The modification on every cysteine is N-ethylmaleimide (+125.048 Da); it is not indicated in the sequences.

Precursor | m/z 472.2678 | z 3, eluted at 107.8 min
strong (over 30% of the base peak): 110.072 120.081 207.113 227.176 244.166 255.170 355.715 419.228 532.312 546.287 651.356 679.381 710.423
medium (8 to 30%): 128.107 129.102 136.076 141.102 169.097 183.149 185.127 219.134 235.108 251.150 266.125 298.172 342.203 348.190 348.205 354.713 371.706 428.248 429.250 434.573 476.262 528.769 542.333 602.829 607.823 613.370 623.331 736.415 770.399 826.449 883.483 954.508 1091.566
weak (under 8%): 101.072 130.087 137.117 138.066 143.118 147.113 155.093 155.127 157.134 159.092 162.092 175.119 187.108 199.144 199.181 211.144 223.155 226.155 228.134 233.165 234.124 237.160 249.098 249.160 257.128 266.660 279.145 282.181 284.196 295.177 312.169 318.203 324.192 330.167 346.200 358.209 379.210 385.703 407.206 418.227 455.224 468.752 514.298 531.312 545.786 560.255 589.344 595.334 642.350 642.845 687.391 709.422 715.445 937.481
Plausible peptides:
#1 LPLHQFFIAYR(+10) - 99%
PTMs: a heavy SILAC label on R11
Elemental formula: C64[13C]6H101N13[15N]4O14
Calculated monoisotopic mass: 1413.7797 Da
Mass error: +1.3 ppm
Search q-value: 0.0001
Peaks accounted for: 120.081 -> F immonium, 419.228 -> y3, 532.312 -> y4, 546.287 -> y8++, 651.356 -> y10++, 679.381 -> y5, 110.072 -> H immonium, 826.449 -> y6, 954.508 -> y7, 136.076 -> Y immonium, 185.127 -> y1, 183.149 -> a2, 770.399 -> internal-PLHQFF, 476.262 -> internal-PLHQ, 623.331 -> internal-PLHQF, 883.483 -> b7, 736.415 -> b6, 434.573 -> y10+++, 1091.566 -> y8, 348.190 -> y2, 348.205 -> internal-PLH, 602.829 -> y9++, 642.845 -> y10-NH3++, 211.144 -> b2, 101.072 -> Q immonium, 379.210 -> internal-LHQ, 937.481 -> y7-NH3, 514.298 -> y4-H2O, 295.177 -> b5++, 589.344 -> b5, 266.660 -> y4++

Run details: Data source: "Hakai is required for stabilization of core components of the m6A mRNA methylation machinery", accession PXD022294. Organism(s): Drosophila melanogaster. Sample details: strain: S2R+; material: cells; silac mix: Hakai knockdown (heavy) vs lacZ control knockdown (light), forward. Protease used: trypsin. Spectra were recorded on Q Exactive Plus using HCD fragmentation.